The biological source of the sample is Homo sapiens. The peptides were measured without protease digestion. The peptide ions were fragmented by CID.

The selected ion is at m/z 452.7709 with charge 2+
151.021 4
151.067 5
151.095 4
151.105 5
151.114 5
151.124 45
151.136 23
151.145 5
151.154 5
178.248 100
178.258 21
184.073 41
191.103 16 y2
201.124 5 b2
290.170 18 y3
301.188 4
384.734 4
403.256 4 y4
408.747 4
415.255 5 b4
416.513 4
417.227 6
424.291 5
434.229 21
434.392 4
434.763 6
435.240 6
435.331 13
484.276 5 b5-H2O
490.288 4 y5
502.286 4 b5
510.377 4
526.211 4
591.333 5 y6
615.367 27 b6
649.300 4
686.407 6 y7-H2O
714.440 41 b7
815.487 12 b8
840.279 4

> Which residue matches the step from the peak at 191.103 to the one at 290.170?
Gap: 99.067 | Match: valine (V) | Residue mass: 99.068

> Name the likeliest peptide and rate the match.
SLLTSLVTA, probability 0.99

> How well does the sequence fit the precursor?
Error -0.5 ppm vs. calculated m/z 452.7711.

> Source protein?
Zinc finger ZZ-type and EF-hand domain-containing protein 1 (ZZEF1, O43149), residues 401 to 409.

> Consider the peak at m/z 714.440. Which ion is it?
m/z 714.440 = b7; the first 7 residues (SLLTSLV), charge 1+.

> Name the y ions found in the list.
y2, y3, y4, y5 and y6.